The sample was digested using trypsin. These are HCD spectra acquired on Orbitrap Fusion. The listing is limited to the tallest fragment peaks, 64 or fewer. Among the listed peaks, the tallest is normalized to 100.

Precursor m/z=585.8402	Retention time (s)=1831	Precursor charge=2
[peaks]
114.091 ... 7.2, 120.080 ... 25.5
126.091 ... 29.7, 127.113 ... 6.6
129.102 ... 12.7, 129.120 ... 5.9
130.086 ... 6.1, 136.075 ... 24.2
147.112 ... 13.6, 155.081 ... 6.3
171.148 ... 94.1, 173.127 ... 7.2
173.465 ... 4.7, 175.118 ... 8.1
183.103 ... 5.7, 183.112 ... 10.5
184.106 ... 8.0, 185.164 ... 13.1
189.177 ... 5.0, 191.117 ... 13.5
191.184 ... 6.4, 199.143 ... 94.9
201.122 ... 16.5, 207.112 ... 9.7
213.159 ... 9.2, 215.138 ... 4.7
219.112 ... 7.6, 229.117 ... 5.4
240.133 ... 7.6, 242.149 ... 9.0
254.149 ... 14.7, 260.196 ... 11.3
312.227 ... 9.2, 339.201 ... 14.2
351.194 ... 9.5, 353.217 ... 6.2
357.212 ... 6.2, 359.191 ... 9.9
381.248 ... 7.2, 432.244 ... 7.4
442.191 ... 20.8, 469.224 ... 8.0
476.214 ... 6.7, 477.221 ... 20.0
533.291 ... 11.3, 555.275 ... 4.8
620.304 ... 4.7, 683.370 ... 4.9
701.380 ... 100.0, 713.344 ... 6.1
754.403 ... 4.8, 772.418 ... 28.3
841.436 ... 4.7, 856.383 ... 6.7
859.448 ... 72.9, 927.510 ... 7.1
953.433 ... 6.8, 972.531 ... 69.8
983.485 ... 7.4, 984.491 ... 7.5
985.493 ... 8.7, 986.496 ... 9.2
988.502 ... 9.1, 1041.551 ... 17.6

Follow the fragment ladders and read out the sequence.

Precursor m/z 585.8402, charge 2+, neutral mass 1169.666 Da.

y series from the C-terminal end, starting value H2O + H+ (19.018):
y1 147.112: +128.094 = K
y2 260.196: +113.084 = L/I
y4 432.244: +172.048 = a gap that may be D + G (this step gives no order)
y5 533.291: +101.047 = T
y7 701.380: +168.089 = a gap that may be A + P (this step gives no order)
y8 772.418: +71.038 = A
y9 859.448: +87.030 = S
y10 972.531: +113.083 = L/I
Gap from the last y ion to MH+: 198.14 = a gap consistent with V + V

b ions, from the N-terminus, starting at a proton (1.007):
b2 199.143: +198.136 = a gap consistent with V + V
b3 312.227: +113.084 = L/I

Partial sequence: [198.136 Da]LSA[168.089 Da]T[172.048 Da]LK. L = Leu or Ile.

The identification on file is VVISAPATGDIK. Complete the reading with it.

198.136: VV, 198.137 by calculation
168.089: PA, 168.090 by calculation
172.048: GD, 172.048 by calculation
The peptide's calculated mass is 1169.666 Da.

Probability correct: 99%
Assigned peaks: 129.10 y1-H2O, 130.09 y1-NH3, 147.11 y1, 171.15 a2, 173.13 IS-CO internal, 183.11 IS-H2O internal, 185.16 VI-CO internal, 199.14 b2, 201.12 IS internal, 213.16 VI internal, 229.12 DI internal, 240.13 APA internal, 260.20 y2, 312.23 b3, 351.19 y7^2, 357.21 y3-H2O, 381.25 b4-H2O, 432.24 y4, 442.19 PATGD internal, 533.29 y5, 555.28 PATGDI internal, 683.37 y7-H2O, 701.38 y7, 754.40 y8-H2O, 772.42 y8, 841.44 y9-H2O, 859.45 y9, 972.53 y10